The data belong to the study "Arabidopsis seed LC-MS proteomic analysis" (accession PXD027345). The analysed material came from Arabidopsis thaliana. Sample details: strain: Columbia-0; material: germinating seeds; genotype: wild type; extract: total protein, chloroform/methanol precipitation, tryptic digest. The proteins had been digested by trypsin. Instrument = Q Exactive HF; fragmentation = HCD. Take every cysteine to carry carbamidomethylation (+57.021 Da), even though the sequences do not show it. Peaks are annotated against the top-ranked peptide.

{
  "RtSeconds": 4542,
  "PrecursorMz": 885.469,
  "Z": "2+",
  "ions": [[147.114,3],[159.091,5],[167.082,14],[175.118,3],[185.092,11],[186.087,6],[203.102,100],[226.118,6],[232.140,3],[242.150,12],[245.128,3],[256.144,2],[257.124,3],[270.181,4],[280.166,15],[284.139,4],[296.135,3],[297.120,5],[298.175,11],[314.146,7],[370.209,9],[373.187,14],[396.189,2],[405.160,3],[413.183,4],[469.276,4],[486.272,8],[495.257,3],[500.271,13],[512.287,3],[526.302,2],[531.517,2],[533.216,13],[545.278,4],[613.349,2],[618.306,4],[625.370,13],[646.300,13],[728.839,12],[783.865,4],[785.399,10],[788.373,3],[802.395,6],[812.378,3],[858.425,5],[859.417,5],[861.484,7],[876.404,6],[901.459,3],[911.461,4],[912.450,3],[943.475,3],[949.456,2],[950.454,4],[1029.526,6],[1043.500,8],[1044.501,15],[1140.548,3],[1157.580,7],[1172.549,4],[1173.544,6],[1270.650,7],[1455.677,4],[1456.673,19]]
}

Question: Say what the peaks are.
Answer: 203.102 = y2, 500.271 = y5, 613.349 = y6, 242.150 = b2, 370.209 = b3, 469.276 = b4, 526.302 = b5, 625.370 = b6, 785.399 = b7, 1029.526 = b9, 1157.580 = b10, 1270.650 = b11, 185.092 = y2-H2O, 298.175 = y3-H2O, 1140.548 = b10-NH3, 245.128 = internal-PF, 257.124 = internal-QQ, 373.187 = internal-PFQ, 405.160 = internal-CPF, 486.272 = internal-PFQI, 533.216 = internal-CPFQ

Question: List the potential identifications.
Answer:
  IQQVGVCPFQIPSIPS, 99%

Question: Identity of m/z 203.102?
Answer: m/z 203.102 is due to y2, that is, the last 2 residues (PS), charge 1+.

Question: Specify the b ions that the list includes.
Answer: b2, b3, b4, b5, b6, b7, b9, b10 and b11.

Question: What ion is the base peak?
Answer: m/z 203.102 is labelled y2, which refers to the last 2 residues (PS), charge 1+.